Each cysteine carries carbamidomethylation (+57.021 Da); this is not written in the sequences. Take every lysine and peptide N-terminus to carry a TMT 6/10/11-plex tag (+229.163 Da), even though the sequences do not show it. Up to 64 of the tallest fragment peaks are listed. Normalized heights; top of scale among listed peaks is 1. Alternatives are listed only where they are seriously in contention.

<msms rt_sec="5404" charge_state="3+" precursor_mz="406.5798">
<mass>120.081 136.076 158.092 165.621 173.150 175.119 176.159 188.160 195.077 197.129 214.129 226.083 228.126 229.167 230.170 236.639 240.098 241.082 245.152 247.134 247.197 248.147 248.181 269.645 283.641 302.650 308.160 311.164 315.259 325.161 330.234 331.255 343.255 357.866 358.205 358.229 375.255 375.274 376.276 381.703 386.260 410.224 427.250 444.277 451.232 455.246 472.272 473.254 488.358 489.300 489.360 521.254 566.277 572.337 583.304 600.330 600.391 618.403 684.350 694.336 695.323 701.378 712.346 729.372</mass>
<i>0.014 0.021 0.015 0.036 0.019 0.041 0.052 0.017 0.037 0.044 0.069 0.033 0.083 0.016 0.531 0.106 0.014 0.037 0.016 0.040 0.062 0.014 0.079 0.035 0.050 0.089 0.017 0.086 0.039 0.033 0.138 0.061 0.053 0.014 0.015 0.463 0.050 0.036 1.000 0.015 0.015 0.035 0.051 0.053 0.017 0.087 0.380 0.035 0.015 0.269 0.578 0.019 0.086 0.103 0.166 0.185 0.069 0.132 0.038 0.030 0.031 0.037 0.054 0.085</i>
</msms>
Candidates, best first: {"QGANEIK": 0.85}
Chemical formula: C47[13C]8H94N12[15N]2O16
Calculated monoisotopic mass: 1216.7181 Da
Precursor mass error: -0.5 ppm
Intensity explained: 57%
Backbone bonds with an ion: 4 of 6
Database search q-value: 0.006
Protein's organism: Homo sapiens
Measured neutral mass: 1216.718 Da
Residues the ladder does not order: G2-N4
Annotated peaks: {"cleaved tag": 230.17, "a1": 330.23, "b1": 358.23, "y1": 376.28, "y2": 489.36, "a4": 572.34, "b4-NH3": 583.30, "b4": 600.33, "y3-H2O": 600.39, "y3": 618.40, "a5": 701.38, "b5-NH3": 712.35, "b5": 729.37}

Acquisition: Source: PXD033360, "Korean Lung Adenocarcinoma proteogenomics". The analysed material came from Homo sapiens. Conditions of this sample: material: lung tissue; clinical group: never-smoker lung adenocarcinoma without EGFR or ALK alteration; extract: tryptic peptides, high-pH reversed-phase fraction, global proteome; fraction: 9. The digestion used trypsin. Setup: Q Exactive, HCD.